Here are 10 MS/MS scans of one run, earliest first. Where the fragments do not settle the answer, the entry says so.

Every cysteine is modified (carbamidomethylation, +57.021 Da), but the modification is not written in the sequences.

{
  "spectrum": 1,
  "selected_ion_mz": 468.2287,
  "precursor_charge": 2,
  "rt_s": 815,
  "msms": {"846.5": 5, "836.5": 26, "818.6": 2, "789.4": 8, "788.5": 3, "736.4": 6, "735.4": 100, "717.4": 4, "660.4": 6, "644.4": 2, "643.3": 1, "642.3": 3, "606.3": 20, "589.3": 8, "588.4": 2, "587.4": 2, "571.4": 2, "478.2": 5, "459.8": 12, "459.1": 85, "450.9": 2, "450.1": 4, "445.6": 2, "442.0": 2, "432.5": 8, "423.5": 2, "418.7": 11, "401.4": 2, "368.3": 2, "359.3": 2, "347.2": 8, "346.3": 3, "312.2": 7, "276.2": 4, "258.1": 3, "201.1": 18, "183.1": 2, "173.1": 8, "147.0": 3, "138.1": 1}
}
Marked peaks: y2 +EK (276.2); y3 +A (347.2); y4 +M (478.2); y5 +Q (606.3); y6 +E (735.4); y6^2+ (368.3); y7 +T (836.5); y7^2+ (418.7); b2 +VT (201.1); b6 (660.4); b7 +E (789.4); y2-H2O (258.1); y5-H2O (588.4); y6-H2O (717.4); b2-H2O (183.1); b3-H2O (312.2); b6-H2O (642.3); a2 (173.1); precursor-H2O^2+ (459.1); y6 M+1 (736.4)
First choice: VTEQMAEK
Reliability: high

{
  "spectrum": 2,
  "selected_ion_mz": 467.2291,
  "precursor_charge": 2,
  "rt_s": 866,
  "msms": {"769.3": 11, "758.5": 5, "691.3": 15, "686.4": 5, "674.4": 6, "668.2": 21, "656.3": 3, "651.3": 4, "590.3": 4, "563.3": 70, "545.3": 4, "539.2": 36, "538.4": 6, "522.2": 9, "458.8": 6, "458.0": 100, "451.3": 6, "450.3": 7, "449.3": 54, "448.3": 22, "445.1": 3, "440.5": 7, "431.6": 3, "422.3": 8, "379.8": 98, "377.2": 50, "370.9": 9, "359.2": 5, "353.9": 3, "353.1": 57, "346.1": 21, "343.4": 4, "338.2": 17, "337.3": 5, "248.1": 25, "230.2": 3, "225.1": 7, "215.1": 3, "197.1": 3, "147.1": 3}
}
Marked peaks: y1 +K (147.1); y2 +T (248.1); y3 +E (377.2); y4 +A (448.3); y5 +D (563.3); y6 +Q (691.3); y6^2+ (346.1); b6 (686.4); y2-H2O (230.2); y3-H2O (359.2); y5-H2O (545.3); b2-H2O (225.1); b3-H2O (353.1); b5-H2O (539.2); b6-H2O (668.2); b7-H2O (769.3); a2 (215.1); precursor-H2O^2+ (458.0); b3-H2O M+1 (353.9)
First choice: ELQDAETK
Reliability: high

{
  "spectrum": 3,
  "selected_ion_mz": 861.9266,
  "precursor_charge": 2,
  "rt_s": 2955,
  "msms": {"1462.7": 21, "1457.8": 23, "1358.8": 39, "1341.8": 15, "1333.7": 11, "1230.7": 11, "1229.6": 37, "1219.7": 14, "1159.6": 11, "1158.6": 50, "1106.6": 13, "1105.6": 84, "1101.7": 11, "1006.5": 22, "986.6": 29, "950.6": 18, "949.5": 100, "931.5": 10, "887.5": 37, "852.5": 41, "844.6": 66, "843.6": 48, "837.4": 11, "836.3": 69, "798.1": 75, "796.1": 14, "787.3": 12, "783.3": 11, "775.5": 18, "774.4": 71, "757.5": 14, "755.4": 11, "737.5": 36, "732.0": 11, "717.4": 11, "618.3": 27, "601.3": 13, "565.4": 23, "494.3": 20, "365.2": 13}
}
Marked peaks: y5 (618.3); y6 +V (717.4); y7 +G (774.4); y8 +L (887.5); y9 +V (986.6); y10 +D (1101.7); y11 +G (1158.6); y12 +A (1229.6); y13 +E (1358.8); y14 +V (1457.8); y15^2+ +H (798.1); b4 (365.2); b5 +E (494.3); b6 +A (565.4); b8 +GD (737.5); b9 +V (836.3); b10 +L (949.5); b11 +G (1006.5); b12 +V (1105.6); b13 +N (1219.7); b14 +N (1333.7); b15 +E (1462.7); b15^2+ (732.0); b16^2+ +K (796.1); y7-NH3 (757.5); b10-H2O (931.5); y5-NH3 or b13-H2O^2+ (601.3); precursor-H2O^2+ (852.5); y7 M+1 (775.5); b9 M+1 (837.4); b10 M+1 (950.6); b12 M+1 (1106.6); y11 M+1 (1159.6); y12 M+1 (1230.7)
First choice: GAHVEAGDVLGVNNEKN
Reliability: high

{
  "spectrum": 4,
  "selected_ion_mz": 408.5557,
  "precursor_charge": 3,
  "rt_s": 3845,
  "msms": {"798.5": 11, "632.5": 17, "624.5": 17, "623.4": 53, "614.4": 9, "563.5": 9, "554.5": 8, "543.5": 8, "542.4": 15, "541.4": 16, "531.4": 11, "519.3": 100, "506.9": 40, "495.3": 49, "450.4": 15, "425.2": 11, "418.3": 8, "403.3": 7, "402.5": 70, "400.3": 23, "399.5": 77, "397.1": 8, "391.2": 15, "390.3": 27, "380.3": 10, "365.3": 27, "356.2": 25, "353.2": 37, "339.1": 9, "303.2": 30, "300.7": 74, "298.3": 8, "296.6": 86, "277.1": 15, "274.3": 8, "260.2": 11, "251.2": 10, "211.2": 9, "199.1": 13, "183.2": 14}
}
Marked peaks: y3 +NER (418.3); y4 +T (519.3); y4^2+ (260.2); y5 +I (632.5); y6^2+ +P (365.3); b2 +HL (251.2); b4 +PF (495.3); b5^2+ +P (296.6); b6^2+ +I (353.2)
First choice: HLPFPITNER
Reliability: high

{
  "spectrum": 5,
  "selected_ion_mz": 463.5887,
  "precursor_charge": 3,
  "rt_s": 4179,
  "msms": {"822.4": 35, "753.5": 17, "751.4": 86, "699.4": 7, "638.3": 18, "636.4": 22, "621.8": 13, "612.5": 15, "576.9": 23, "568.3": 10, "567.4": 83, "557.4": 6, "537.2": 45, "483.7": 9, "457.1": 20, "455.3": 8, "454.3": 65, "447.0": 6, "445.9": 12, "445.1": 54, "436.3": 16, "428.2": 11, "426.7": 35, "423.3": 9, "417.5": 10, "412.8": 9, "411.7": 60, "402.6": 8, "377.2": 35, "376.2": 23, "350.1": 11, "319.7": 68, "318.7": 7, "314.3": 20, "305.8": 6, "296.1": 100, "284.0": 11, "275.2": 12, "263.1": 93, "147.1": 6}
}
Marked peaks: y1 +K (147.1); y3 +FE (423.3); y4 +N (537.2); y5 +V (636.4); y5^2+ (318.7); y6 +D (751.4); y6^2+ (376.2); y7 +A (822.4); y7^2+ (411.7); b4 (454.3); b5 +I (567.4); b6 +A (638.3); b6^2+ (319.7); b7 +D (753.5); b7^2+ (377.2); b8^2+ +V (426.7); b9^2+ +N (483.7); b10^2+ +F (557.4); b11^2+ +E (621.8); b4-H2O (436.3); b4 M+1 (455.3)
First choice: RPISIADVNFEK
Reliability: high

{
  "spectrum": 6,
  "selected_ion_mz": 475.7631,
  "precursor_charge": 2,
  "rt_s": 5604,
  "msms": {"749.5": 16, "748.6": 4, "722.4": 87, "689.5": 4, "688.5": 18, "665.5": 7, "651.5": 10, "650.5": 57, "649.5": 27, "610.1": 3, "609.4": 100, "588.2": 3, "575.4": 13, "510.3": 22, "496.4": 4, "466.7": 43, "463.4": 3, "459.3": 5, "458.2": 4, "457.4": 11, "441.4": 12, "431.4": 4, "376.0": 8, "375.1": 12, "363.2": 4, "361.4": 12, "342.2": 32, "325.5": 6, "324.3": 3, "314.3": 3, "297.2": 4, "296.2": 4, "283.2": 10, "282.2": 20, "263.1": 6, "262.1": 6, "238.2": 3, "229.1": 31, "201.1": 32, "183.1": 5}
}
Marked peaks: y2 +DK (262.1); y3 +T (363.2); y4 +F (510.3); y5 +V (609.4); y6 +I (722.4); b2 +DL (229.1); b3 +I (342.2); b4 +V (441.4); b3-H2O (324.3); a2 (201.1); a3 (314.3); precursor-H2O^2+ (466.7)
First choice: DLIVFTDK
Reliability: high

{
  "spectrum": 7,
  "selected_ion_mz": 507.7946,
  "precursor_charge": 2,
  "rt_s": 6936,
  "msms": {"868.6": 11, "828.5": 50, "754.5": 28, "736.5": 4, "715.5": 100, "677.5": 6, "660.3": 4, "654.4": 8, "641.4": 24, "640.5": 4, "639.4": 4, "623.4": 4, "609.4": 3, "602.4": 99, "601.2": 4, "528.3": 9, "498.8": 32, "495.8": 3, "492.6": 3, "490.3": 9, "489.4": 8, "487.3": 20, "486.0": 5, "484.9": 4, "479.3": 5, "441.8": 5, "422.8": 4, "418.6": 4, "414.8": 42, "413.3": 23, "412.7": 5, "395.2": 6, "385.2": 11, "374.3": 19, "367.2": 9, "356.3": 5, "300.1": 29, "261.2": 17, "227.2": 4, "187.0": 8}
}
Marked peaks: y2 +NK (261.2); y3 +L (374.3); y4 +I (487.3); y5 +D (602.4); y6 +L (715.5); y7 +I (828.5); y7^2+ (414.8); b2 +AD (187.0); b3 +I (300.1); b4 +L (413.3); b5 +D (528.3); b6 +I (641.4); b7 +L (754.5); b8 +N (868.6); y3-H2O (356.3); b4-H2O (395.2); b6-H2O (623.4); b7-H2O (736.5); a4 (385.2); precursor-H2O^2+ (498.8)
First choice: ADILDILNK
Reliability: high

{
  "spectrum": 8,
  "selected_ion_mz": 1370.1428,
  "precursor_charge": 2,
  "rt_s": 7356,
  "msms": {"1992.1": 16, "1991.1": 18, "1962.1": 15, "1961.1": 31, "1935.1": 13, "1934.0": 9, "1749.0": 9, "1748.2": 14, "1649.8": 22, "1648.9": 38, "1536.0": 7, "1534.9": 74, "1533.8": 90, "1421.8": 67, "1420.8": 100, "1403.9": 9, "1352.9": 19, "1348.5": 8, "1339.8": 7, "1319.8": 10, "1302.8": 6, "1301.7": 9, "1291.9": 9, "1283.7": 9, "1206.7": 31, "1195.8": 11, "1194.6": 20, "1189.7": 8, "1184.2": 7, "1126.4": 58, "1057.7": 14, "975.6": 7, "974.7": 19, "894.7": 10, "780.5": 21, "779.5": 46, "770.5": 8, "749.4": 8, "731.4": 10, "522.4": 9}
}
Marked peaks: y4 (522.4); y6 +KE (779.5); y7 +D (894.7); y8 +Y (1057.7); y9 +H (1194.6); y11 +PE (1420.8); y12 +L (1533.8); y13 +D (1648.9); y14 +V (1748.2); y15 +W (1934.0); y16 +G (1991.1); y18^2+ +FL (1126.4); b8 (749.4); b12 (1206.7); b13 +L (1319.8); b18 (1961.1); y11-NH3 (1403.9); b8-H2O (731.4); b10-H2O (974.7); b13-H2O (1301.7); y6 M+1 (780.5); b10-H2O M+1 (975.6); y9 M+1 (1195.8); b13-H2O M+1 (1302.8); y11 M+1 (1421.8); y12 M+1 (1534.9); y13 M+1 (1649.8); y14 M+1 (1749.0); y15 M+1 (1935.1); b18 M+1 (1962.1); y16 M+1 (1992.1)
First choice: TGAGSDFLGWVDLPEHYDKEEFAR
Reliability: high

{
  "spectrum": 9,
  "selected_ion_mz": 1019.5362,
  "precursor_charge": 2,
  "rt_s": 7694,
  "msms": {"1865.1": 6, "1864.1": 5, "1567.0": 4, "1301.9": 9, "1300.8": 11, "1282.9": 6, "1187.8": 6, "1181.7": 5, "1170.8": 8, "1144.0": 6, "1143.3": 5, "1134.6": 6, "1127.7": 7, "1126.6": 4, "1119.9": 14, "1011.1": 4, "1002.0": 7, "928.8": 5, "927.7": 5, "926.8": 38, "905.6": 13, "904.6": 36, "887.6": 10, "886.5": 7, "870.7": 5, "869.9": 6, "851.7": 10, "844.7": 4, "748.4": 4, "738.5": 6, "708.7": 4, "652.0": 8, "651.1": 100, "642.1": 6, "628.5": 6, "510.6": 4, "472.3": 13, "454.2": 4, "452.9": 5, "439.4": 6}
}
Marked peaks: y4 (472.3); y5 +R (628.5); y7 +FE (904.6); y10 +PAD (1187.8); y11 +L (1300.8); y11^2+ (651.1); y12^2+ +D (708.7); y16^2+ (926.8); b7 (738.5); b8 +L (851.7); b11 +PAD (1134.6); b14 +FER (1567.0); b17 +PAE (1864.1); y4-H2O (454.2); y7-H2O (886.5); y7-NH3 (887.6); y10-NH3 (1170.8); y11-H2O (1282.9); y11-H2O^2+ (642.1); y7 M+1 (905.6); y11 M+1 (1301.9); b17 M+1 (1865.1)
First choice: GELPILDLPADFERPAER
Reliability: high

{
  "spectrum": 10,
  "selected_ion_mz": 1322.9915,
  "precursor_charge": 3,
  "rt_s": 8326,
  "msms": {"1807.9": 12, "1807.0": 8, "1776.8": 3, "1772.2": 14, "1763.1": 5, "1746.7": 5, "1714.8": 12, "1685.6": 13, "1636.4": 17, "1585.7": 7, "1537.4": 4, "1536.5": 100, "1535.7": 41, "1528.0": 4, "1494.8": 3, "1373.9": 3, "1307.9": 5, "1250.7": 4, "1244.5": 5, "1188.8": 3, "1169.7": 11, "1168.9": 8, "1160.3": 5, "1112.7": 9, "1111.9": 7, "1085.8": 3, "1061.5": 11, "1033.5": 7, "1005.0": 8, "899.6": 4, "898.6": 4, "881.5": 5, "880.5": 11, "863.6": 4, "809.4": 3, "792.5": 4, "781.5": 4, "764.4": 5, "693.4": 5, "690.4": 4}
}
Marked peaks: y7 (693.4); y8 +V (792.5); y12 (1250.7); y13^2+ +E (690.4); y21^2+ (1061.5); y29^2+ (1535.7); b9 (898.6); b9-H2O (880.5); b9-H2O M+1 (881.5)
First choice: QNIADGVTVPSCINYITGPSNSADIEMDLVVGVHGPVK
Reliability: low

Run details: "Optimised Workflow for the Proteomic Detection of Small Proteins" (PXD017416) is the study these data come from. The sample analysed here came from Bacillus subtilis subsp. subtilis str. 168. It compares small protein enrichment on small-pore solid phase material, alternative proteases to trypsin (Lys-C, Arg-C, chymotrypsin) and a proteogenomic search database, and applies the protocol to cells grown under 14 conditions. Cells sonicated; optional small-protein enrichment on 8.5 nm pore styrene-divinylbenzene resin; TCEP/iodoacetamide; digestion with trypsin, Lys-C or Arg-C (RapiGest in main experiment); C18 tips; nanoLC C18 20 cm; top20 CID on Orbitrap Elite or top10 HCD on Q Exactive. Sample details: strain: 168 trp+; material: cells; extract: trypsin digest; method: LTQ Orbitrap Elite, CID. Protease: trypsin. The peptide ions were fragmented by CID. Low-resolution MS/MS; allow 0.5 m/z on fragment masses.